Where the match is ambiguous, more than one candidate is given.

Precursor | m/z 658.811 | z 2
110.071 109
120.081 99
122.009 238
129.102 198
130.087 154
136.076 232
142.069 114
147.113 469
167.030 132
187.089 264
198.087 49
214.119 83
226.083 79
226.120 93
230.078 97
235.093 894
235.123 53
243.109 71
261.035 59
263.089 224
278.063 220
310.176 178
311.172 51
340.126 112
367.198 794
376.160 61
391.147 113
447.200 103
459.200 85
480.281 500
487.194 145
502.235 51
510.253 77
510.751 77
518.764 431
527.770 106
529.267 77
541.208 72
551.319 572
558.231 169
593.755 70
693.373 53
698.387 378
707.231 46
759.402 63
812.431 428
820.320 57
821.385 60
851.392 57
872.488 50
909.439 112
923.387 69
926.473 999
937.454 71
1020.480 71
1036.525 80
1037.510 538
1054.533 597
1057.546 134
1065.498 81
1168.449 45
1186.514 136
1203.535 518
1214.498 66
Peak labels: y1+ +K = 147.113, y2+ +Y = 310.176, y3+ +G = 367.198, y4+ +L = 480.281, y5+ +A = 551.319, y6+ +F = 698.387, y7+ +N = 812.431, y8+ +N = 926.473, y9+ +Q = 1054.533, y9++ = 527.770, y10+ +C(mmts) = 1203.535, b2+ +LC(mmts) = 263.089, b3+ +Q = 391.147, y1-H2O+ = 129.102, y1-NH3+ = 130.087, y8-NH3+ = 909.439, y9-NH3+ = 1037.510, y10-NH3++ = 593.755, b7-NH3+ = 820.320, a2+ = 235.093, QN internal = 243.109, C(mmts)Q internal = 278.063, NNF internal = 376.160, NNFA internal = 447.200, immonium F = 120.081, immonium Y = 136.076
Candidate: LC(mmts)QNNFALGYK, high
Chemical formula: C58H89N15O16S2
Share of listed intensity explained: 70%
Source protein: Non-selective voltage-gated ion channel VDAC3 (Vdac3, Q9R1Z0)
Protein's organism: Rattus norvegicus
Order not shown by the fragments: none

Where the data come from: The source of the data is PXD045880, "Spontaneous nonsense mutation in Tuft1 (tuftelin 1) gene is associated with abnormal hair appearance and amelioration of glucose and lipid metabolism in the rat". Sample: Rattus norvegicus. Sample conditions: strain: BXH6 recombinant inbred; material: liver; genotype: Tuft1 nonsense mutant. The digestion used trypsin. How were the spectra acquired? On Orbitrap Exploris 480, using HCD.